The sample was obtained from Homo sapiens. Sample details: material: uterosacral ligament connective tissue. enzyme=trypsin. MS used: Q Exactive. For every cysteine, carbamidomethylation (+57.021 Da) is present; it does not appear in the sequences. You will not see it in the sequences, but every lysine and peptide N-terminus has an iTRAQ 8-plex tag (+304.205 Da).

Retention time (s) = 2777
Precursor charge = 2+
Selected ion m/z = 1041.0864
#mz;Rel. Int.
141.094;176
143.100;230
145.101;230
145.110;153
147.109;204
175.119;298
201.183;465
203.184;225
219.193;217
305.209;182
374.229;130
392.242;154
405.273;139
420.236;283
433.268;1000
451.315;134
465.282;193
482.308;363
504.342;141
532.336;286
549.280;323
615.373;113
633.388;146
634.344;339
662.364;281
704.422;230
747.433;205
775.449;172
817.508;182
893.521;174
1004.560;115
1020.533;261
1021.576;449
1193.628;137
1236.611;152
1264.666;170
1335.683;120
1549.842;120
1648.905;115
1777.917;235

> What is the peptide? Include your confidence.
QVTALAGDQPSVQPPLR
Confidence: almost certain, 99%

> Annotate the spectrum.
{"y1+": 175.119, "a1+": 405.273, "b1+": 433.268, "y4-NH3+": 465.282, "y4+": 482.308, "a2+": 504.342, "b2+": 532.336, "b3-H2O+": 615.373, "b3+": 633.388, "b4+": 704.422, "b5+": 817.508, "y8+": 893.521, "y9-NH3+": 1004.560, "y9+": 1021.576, "y11+": 1193.628, "y12+": 1264.666, "y15+": 1549.842, "y16+": 1648.905}